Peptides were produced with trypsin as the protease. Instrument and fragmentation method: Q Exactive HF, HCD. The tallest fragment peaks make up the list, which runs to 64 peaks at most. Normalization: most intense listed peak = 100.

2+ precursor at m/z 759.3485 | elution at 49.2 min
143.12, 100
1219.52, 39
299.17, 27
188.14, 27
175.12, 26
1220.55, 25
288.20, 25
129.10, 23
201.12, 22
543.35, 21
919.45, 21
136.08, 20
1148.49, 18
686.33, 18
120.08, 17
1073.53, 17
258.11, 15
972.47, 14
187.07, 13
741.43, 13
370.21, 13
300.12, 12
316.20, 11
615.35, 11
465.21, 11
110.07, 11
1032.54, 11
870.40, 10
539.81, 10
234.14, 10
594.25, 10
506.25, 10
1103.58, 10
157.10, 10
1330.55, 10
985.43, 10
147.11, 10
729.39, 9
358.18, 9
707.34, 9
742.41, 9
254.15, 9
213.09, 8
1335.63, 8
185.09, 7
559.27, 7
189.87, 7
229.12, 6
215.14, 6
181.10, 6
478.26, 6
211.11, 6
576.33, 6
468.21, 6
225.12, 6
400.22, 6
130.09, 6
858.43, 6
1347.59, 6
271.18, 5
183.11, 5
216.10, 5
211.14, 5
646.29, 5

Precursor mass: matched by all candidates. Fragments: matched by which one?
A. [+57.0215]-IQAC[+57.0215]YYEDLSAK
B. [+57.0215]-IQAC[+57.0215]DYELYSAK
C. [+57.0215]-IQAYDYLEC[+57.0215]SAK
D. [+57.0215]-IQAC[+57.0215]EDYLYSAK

Answer: C

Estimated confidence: fairly high
Peaks accounted for:
129.10,y_1-H2O
130.09,y_1-NH3
136.08,imm(Y)
143.12,a_1
147.11,y_1
201.12,y_2-NH3
271.18,a_2
299.17,b_2
370.21,b_3
465.21,y_4
594.25,y_5
707.34,y_6
870.40,y_7
985.43,y_8
1148.49,y_9
1219.52,y_10
1330.55,y_11-NH3
1347.59,y_11